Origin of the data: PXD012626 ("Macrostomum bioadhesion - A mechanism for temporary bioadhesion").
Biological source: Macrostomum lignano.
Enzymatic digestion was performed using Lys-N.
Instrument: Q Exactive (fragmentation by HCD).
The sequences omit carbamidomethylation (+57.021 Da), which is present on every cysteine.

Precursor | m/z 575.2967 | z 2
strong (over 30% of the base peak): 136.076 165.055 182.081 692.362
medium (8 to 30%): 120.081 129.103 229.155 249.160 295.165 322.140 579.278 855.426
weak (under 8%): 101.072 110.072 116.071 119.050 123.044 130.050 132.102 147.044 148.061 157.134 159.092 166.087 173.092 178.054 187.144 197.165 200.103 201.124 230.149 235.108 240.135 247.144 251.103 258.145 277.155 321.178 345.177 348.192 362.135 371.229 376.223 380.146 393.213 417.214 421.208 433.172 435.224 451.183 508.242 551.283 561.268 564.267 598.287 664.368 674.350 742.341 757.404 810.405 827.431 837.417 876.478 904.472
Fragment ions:
imm Y: 136.08
y1: 182.08
a2: 230.15
int YA: 235.11
b2-H2O: 240.14
int SY: 251.10
b2: 258.15
y2-H2O: 277.16
y2: 295.17
int SYA: 322.14
b3: 345.18
int YAI: 348.19
int ESY-H2O: 362.14
int ESY: 380.15
int SYAI: 435.22
int ESYA: 451.18
b4: 508.24
a5: 551.28
b5-H2O: 561.27
b5: 579.28
a6: 664.37
b6-H2O: 674.35
b6: 692.36
a7: 827.43
b7-H2O: 837.42
b7: 855.43
Ranking: {"KESYAIYIY": 0.99}
Molecular formula: C56H80N10O16
Share of listed intensity explained: 60%
Bonds covered: 7 of 8
Order not shown by the fragments: K1-E2